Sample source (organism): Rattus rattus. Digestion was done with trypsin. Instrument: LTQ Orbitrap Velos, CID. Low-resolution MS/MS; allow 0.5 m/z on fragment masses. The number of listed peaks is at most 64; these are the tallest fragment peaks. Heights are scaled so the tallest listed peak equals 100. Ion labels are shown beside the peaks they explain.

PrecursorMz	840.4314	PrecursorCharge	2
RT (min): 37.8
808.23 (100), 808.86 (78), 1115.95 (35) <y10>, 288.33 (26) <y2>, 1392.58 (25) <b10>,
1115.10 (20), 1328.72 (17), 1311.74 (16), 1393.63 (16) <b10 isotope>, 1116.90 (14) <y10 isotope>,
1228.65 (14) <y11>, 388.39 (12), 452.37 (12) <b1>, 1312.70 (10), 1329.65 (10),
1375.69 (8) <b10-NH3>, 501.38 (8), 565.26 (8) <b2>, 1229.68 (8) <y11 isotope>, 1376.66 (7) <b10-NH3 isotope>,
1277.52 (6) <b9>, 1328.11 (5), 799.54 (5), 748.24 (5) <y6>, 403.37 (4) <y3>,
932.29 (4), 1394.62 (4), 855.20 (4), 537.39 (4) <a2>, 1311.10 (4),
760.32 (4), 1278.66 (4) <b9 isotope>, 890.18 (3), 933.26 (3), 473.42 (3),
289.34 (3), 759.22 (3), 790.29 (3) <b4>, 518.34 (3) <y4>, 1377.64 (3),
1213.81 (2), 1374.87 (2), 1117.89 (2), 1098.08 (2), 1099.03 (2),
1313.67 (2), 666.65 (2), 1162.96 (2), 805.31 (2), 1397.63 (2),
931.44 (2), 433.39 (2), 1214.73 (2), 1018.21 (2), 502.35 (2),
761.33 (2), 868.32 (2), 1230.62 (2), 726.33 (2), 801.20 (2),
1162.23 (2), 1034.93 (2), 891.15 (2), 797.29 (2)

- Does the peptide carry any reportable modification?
  Yes, it is modified: an iTRAQ 8-plex tag on the N-terminus and oxidation on M1.

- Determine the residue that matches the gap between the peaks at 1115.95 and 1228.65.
  Gap: 112.70 | Match: leucine or isoleucine (L/I) | Residue mass: 113.08

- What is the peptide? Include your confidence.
  (+304.21)-M(+15.99)LPQAATEDDIR (0.99)

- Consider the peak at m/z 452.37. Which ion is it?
  The ion b1 accounts for m/z 452.37: the first residue (M), charge 1+.

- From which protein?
  RNA-binding protein 10 (Rbm10, A6JZT6, Rattus norvegicus), residues 136 to 147.

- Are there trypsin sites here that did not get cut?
  None.

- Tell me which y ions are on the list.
  y2, y3, y4, y6, y10 and y11.